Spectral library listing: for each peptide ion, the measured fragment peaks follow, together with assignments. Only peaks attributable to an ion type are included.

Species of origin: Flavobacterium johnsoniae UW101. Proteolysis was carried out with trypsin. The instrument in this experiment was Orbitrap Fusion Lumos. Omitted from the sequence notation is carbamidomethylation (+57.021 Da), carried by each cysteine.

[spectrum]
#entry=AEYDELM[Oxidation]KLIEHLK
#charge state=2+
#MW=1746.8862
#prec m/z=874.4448
  productMz 147.112 ab 35 id y1+
  productMz 173.091 ab 79 id a2+
  productMz 201.086 ab 100 id b2+
  productMz 223.154 ab 21 id int. HL-CO
  productMz 245.076 ab 25 id int. DE
  productMz 249.097 ab 22 id int. EH-H2O
  productMz 251.149 ab 50 id int. HL
  productMz 260.196 ab 47 id y2+
  productMz 267.108 ab 37 id int. EH
  productMz 276.137 ab 18 id int. M[Oxidation]K
  productMz 279.096 ab 42 id int. YD
  productMz 358.159 ab 21 id int. DEL
  productMz 362.180 ab 10 id int. IEH-H2O
  productMz 364.147 ab 16 id b3+
  productMz 380.191 ab 52 id int. IEH
  productMz 390.128 ab 17 id int. EYD-H2O
  productMz 397.254 ab 79 id y3+
  productMz 408.138 ab 58 id int. EYD
  productMz 479.176 ab 28 id b4+
  productMz 493.275 ab 22 id int. LIEH
  productMz 508.286 ab 26 id y4-H2O+
  productMz 521.220 ab 13 id int. YDEL
  productMz 526.296 ab 48 id y4+
  productMz 608.218 ab 31 id b5+
  productMz 621.370 ab 18 id y5-H2O+
  productMz 639.379 ab 35 id y5+
  productMz 721.299 ab 10 id b6+
  productMz 734.454 ab 14 id y6-H2O+
  productMz 752.462 ab 44 id y6+
  productMz 842.445 ab 25 id precursor-CH4SO++
  productMz 880.556 ab 46 id y7+
  productMz 963.593 ab 71 id y8-CH4SO+
  productMz 1027.590 ab 19 id y8+
  productMz 1045.520 ab 21 id b9-CH4SO+
  productMz 1076.675 ab 40 id y9-CH4SO+
  productMz 1109.504 ab 14 id b9+
  productMz 1158.599 ab 12 id b10-CH4SO+
  productMz 1205.720 ab 13 id y10-CH4SO+
  productMz 1287.640 ab 20 id b11-CH4SO+
  productMz 1320.747 ab 16 id y11-CH4SO+
  productMz 1351.640 ab 13 id b11+
Certainty: 99%